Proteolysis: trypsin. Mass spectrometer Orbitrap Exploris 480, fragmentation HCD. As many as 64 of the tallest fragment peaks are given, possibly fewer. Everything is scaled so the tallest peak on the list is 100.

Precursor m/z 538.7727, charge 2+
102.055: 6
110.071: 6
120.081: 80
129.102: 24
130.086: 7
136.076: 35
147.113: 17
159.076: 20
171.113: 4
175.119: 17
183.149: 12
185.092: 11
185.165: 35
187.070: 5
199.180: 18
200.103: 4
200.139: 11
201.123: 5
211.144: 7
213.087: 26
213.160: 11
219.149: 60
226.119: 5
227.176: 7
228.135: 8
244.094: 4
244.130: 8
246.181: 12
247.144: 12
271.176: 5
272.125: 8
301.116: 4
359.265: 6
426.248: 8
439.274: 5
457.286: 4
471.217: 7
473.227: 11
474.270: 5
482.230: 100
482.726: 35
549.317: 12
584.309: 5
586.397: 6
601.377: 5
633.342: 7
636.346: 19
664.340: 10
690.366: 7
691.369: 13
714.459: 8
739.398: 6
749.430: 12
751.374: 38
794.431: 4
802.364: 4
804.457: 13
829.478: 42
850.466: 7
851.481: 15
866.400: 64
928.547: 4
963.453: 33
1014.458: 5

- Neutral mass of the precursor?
  From (m/z − 1.00728) × 2 we get 1075.531 Da.

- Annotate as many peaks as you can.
  imm. F (120.081); y1 (175.119); a2 (183.149); b2 (211.144); y8-H2O++ (473.227); y8++ (482.230); y4 (549.317); y5 (664.340); y6 (751.374); y7 (866.400); y8 (963.453)

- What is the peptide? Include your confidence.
  LPDSDNLFR (very strong)
Likely also present: FVDGAAGVLVK [z=2] - y1 (147.113); y2 (246.181); b2 (247.144); y3 (359.265); y6 (586.397); y9 (829.478); y10 (928.547)